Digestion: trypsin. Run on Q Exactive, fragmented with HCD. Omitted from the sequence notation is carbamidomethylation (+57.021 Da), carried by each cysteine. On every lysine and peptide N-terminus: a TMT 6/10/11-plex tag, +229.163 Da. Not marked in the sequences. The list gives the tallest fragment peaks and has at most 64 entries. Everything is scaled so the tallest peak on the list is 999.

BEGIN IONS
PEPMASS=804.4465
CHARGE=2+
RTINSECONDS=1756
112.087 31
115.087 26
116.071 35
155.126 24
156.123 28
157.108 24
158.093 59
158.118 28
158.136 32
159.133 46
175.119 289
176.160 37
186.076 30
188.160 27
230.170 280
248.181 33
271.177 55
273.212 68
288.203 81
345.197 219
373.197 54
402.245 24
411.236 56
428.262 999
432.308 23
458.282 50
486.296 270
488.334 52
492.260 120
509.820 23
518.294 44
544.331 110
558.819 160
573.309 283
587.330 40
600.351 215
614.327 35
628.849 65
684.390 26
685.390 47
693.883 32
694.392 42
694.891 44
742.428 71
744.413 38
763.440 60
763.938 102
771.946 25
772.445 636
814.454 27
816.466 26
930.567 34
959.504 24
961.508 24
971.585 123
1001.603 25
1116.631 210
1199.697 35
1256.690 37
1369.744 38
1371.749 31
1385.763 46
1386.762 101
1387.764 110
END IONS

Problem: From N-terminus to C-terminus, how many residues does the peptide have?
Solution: 10 residues.

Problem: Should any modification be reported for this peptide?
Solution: Yes. Present: oxidation on M8.

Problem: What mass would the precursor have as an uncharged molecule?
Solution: M = (m/z − 1.00728) × 2 = 1606.878 Da.

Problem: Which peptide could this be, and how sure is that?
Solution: {"DLDKADGM[Oxidation]IR": "99%"}

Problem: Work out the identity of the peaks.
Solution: y1 175.12; y2 288.20; y4 492.26; y7++ 518.29; b1 345.20; b2 458.28; b3 573.31; b4 930.57; b5 1001.60; b6 1116.63; b6++ 558.82; b7++ 587.33; y1-H2O 157.11; y1-NH3 158.09; y2-NH3 271.18; y4-CH4SO 428.26; y6-CH4SO 614.33; y7-CH4SO 971.59; y7-CH4SO++ 486.30; y9-CH4SO 1199.70; b8-CH4SO 1256.69; precursor-CH4SO++ 772.45; DKA internal 544.33; imm. R-NH3 112.09; cleaved tag 230.17

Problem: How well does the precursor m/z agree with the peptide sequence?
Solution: That is an error of +1.9 ppm, since the calculated m/z is 804.4450.

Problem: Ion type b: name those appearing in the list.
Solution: b1, b2, b3, b4, b5, b6 and b7.

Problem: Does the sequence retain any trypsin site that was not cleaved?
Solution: The chain stayed uncut after K4, which makes 1.

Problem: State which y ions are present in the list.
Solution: y1, y2, y4 and y7.